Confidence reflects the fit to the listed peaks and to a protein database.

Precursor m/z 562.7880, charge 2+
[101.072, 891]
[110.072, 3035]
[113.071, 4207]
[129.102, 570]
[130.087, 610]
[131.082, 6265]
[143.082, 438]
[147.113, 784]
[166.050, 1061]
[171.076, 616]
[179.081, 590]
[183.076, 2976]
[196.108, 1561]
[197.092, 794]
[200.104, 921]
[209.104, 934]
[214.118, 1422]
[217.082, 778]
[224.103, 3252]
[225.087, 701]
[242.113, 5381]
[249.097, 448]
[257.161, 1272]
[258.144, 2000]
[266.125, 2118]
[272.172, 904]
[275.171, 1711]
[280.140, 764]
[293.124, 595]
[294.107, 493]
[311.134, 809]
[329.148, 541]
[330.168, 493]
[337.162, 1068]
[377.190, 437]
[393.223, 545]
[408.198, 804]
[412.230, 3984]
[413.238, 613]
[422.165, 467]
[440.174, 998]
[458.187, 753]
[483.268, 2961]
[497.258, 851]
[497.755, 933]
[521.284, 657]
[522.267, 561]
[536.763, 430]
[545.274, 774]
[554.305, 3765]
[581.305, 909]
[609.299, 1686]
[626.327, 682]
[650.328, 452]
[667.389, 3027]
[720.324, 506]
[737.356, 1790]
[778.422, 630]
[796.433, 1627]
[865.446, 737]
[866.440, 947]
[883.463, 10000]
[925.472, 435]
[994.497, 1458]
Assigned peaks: 147.113 [y1] | 275.171 [y2] | 412.230 [y3] | 483.268 [y4] | 554.305 [y5] | 667.389 [y6] | 796.433 [y7] | 883.463 [y8] | 242.113 [b2] | 329.148 [b3] | 458.187 [b4] | 129.102 [y1-H2O] | 130.087 [y1-NH3] | 257.161 [y2-H2O] | 258.144 [y2-NH3] | 778.422 [y7-H2O] | 865.446 [y8-H2O] | 866.440 [y8-NH3] | 994.497 [y9-NH3] | 497.258 [y9-H2O++] | 497.755 [y9-NH3++] | 224.103 [b2-H2O] | 225.087 [b2-NH3] | 311.134 [b3-H2O] | 440.174 [b4-H2O] | 214.118 [a2] | 143.082 [int AA] | 209.104 [int AH] | 217.082 [int SE] | 266.125 [int HQ] | 280.140 [int AAH] | 330.168 [int SEL] | 337.162 [int AHQ] | 393.223 [int LAAH] | 408.198 [int AAHQ] | 101.072 [immonium Q] | 110.072 [immonium H]
Plausible peptides:
1) (ac)-AQSELAAHQK | likely, 80%
2) none of these | unlikely, 20%

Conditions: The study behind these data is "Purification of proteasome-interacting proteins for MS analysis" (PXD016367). The sample comes from Homo sapiens. The study screens for proteins that interact with the proteasome in human HCT116 cells. Cells with an endogenous PSMD6-EGFP-3xFLAG knock-in and untagged wild-type cells were formaldehyde cross-linked, and proteasome complexes were affinity-purified with anti-FLAG beads for LC-MS/MS, with wild type as the background control. Sample details: strain: HCT116; material: cells; genotype: PSMD6-EGFP-3xFLAG knock-in (homozygous); treatment: formaldehyde cross-linking 0.2%; extract: anti-FLAG pull-down, FLAG peptide elution. Digestion protease: trypsin. MS/MS on Q Exactive, fragmentation by HCD.